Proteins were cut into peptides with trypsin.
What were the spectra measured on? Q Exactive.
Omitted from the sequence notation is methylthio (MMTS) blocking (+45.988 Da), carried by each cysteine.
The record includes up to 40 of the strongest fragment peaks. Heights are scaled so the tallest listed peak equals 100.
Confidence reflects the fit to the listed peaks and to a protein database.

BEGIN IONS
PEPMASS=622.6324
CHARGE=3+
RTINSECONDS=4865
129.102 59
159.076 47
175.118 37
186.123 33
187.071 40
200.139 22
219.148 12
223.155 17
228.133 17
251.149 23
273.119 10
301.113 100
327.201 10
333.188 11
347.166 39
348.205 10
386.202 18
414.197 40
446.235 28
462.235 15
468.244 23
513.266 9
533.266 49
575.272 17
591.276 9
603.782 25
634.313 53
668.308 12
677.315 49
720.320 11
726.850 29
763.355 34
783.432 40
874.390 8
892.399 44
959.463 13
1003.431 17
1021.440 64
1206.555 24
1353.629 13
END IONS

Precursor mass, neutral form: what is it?
Multiplying (m/z − 1.00728) by 3 gives a neutral mass of 1864.875 Da.

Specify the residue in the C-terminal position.
It is arginine (R).

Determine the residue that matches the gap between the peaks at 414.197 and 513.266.
The gap comes to 99.069. The residue that fits is valine (V), residue mass 99.068.

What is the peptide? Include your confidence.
{"DANLVFGKEEETSVGDR": 0.99}

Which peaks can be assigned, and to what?
a2 159.08, y1 175.12, int. GK 186.12, b2 187.07, int. NL-CO 200.14, int. NL 228.13, a3 273.12, b3 301.11, int. NLV 327.20, y3 347.17, a4 386.20, b4 414.20, y4 446.24, int. FGKE 462.24, b5 513.27, y5 533.27, y10++ 575.27, y11++ 603.78, y6 634.31, y12-H2O++ 668.31, y12++ 677.32, y13++ 726.85, y7 763.36, y8-H2O 874.39, y8 892.40, y9-H2O 1003.43, y9 1021.44, y11 1206.56, y12 1353.63

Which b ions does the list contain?
b2, b3, b4 and b5.

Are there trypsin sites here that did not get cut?
Missed after K8; count 1.

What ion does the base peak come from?
The signal at m/z 301.113 is annotated b3: the first 3 residues (DAN), charge 1+.